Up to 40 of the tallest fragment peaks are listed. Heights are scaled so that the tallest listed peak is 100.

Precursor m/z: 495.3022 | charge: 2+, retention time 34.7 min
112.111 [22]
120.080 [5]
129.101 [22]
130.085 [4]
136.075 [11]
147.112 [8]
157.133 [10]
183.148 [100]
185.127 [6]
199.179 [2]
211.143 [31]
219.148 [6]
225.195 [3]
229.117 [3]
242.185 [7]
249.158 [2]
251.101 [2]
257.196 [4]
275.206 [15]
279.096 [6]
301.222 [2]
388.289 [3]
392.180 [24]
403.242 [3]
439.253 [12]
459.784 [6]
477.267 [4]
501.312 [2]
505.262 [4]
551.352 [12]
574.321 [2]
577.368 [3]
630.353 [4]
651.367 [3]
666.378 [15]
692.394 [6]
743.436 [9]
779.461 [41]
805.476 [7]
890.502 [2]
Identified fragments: none
Rank 1: unknown
Precursor neutral mass: 988.590 Da

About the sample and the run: The sample was sourced from Flavobacterium johnsoniae UW101. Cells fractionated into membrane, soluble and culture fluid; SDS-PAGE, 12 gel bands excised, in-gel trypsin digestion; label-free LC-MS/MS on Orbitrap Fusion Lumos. The sample: strain: UW101; material: soluble fraction; extract: SDS-PAGE gel bands, trypsin digest. The digest was prepared with trypsin. Source instrument: Orbitrap Fusion Lumos.